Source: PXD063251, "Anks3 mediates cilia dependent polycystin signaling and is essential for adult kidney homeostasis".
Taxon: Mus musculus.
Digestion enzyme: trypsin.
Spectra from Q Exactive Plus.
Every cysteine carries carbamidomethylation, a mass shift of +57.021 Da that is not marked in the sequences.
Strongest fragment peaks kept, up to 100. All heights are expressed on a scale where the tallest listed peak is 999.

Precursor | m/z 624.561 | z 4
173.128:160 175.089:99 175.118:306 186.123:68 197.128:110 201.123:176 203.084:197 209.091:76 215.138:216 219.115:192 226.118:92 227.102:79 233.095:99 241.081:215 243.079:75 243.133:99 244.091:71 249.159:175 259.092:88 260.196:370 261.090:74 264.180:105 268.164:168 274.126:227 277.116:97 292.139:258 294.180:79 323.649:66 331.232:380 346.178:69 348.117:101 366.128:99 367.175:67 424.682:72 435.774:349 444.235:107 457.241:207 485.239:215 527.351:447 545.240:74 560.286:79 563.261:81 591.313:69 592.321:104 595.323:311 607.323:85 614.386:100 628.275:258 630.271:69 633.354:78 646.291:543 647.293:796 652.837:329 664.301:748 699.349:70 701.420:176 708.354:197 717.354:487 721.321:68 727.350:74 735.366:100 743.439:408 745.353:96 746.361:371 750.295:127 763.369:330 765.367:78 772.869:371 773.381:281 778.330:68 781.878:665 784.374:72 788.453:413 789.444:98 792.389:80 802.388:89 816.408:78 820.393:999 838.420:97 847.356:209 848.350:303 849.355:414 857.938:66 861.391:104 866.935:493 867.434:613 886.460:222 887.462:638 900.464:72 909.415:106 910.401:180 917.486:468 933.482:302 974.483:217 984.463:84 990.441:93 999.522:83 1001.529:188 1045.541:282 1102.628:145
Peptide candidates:
1) GPHPSSTVGLEEDSGKESSSPVALK (99%)
Monoisotopic mass: 2494.2187 Da
Matched intensity: 54%
Bond coverage: 16 of 24
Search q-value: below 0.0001
From protein: Pleckstrin homology domain-containing family G member 3 (Plekhg3, Q4VAC9)
Organism: Mus musculus
Precursor neutral mass: 2494.215 Da
Order not shown by the fragments: G1-H3, P4-S6, S14-K16, P21-V22, L24-K25
Assignments:
- internal TV-CO, 173.128
- internal GK, 186.123
- internal PV, 197.128
- internal TV, 201.123
- internal LE-CO, 215.138
- internal EE-H2O, 241.081
- internal LE, 243.133
- internal EE, 259.092
- y2+, 260.196
- y5++, 264.180
- internal PVA, 268.164
- b3-H2O+, 274.126
- b3+, 292.139
- b7-H2O++, 323.649
- y3+, 331.232
- y5+, 527.351
- b6-H2O+, 545.240
- b6+, 563.261
- y12++, 595.323
- y6+, 614.386
- b7-H2O+, 646.291
- y13++, 652.837
- b7+, 664.301
- y7+, 701.420
- y14-H2O++, 708.354
- y14++, 717.354
- y22+++, 735.366
- b8-H2O+, 745.353
- b8+, 763.369
- y15-H2O++, 772.869
- y15++, 781.878
- y8+, 788.453
- b9-H2O+, 802.388
- b9+, 820.393
- y16++, 838.420
- y17-H2O++, 857.938
- y17++, 866.935
- y17++ isotope, 867.434
- y9-NH3+, 900.464
- y9+, 917.486
- b10+, 933.482